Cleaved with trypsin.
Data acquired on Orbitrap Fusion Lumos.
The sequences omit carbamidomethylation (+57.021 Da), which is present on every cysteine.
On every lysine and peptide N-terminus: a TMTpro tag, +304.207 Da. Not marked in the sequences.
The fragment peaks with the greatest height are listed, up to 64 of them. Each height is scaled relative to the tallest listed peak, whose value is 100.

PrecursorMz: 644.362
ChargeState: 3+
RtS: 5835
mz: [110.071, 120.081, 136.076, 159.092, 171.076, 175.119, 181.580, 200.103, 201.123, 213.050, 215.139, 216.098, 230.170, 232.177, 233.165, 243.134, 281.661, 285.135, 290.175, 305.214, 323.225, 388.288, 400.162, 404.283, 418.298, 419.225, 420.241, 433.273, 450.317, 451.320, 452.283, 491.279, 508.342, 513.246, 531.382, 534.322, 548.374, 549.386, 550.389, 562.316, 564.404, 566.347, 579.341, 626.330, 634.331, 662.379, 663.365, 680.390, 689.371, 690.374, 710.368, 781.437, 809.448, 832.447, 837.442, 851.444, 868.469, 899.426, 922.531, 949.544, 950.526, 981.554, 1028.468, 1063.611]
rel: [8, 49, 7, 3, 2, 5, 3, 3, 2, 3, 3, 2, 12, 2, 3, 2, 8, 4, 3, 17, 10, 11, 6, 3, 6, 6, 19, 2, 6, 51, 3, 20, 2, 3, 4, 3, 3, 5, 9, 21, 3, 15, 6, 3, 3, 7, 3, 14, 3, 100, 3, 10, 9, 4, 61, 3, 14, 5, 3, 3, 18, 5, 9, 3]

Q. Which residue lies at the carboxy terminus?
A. Lysine, written K.

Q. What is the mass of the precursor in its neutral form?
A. Neutral mass = 3 × (m/z − 1.00728) = 1930.064 Da.

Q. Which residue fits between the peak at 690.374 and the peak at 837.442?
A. Between the peaks lies a gap of 147.068, matching phenylalanine (F), for which the residue mass is 147.068.

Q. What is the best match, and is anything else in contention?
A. {"N[Deamidated]AAQFLLSTNDK": "99%"}

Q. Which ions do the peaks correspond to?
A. 451.320 = y_1 +K, 566.347 = y_2 +D, 680.390 = y_3 +N, 781.437 = y_4 +T, 868.469 = y_5 +S, 981.554 = y_6 +L, 420.241 = b_1 +N[Deamidated], 491.279 = b_2 +A, 562.316 = b_3 +A, 690.374 = b_4 +Q, 837.442 = b_5 +F, 950.526 = b_6 +L, 1063.611 = b_7 +L, 662.379 = y_3-18, 663.365 = y_3-17, 851.444 = y_5-17, 534.322 = a_3, 809.448 = a_5, 922.531 = a_6, 200.103 = int. AQ, 201.123 = int. LS, 216.098 = int. TN, 120.081 = immonium F, 305.214 = intact tag

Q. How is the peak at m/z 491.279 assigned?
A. That's b_2 at m/z 491.279, in other words the first 2 residues (NA), charge 1+.

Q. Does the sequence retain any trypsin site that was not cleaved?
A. None.